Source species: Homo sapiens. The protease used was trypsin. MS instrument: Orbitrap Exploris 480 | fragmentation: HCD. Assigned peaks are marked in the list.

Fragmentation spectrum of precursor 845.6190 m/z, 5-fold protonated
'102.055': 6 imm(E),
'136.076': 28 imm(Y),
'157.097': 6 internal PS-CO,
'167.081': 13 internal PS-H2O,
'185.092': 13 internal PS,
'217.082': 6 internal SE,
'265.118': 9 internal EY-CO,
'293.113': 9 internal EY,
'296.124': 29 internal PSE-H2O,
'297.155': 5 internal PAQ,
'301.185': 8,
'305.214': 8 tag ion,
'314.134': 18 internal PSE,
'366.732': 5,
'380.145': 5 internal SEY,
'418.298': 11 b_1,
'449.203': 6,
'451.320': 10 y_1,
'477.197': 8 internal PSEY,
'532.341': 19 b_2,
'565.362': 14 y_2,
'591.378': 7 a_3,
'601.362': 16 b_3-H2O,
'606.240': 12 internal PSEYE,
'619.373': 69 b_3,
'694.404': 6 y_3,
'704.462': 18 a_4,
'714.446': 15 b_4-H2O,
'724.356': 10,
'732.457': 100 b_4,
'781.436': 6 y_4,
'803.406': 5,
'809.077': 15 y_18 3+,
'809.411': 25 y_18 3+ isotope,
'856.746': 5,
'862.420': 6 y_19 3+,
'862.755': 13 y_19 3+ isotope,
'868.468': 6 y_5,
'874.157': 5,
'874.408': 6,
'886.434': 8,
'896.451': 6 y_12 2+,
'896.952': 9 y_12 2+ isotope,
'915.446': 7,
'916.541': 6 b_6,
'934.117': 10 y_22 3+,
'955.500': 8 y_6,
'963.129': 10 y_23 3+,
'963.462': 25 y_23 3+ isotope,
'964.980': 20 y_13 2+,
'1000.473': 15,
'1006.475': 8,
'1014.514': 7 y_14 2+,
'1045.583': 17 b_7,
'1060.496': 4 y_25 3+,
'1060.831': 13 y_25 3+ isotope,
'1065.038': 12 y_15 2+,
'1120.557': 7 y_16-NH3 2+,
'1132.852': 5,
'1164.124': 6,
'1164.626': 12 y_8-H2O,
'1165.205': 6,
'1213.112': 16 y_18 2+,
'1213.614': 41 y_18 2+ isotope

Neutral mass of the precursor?
Neutral mass = 5 × (m/z − 1.00728) = 4223.059 Da.

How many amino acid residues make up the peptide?
Peptide length = 32 residues.

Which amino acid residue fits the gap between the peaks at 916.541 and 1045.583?
The gap is 129.042, which matches glutamate (E), residue mass 129.043.

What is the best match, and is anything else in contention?
(tmtpro)-LNSLPSEYESGSAC(cam)PAQTVHY(ph)RPINLSSSENK(tmtpro)
Posterior probability: 95%

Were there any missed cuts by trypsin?
No site was missed.

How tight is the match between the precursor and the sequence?
Theoretical m/z 845.6171; mass error +2.2 ppm.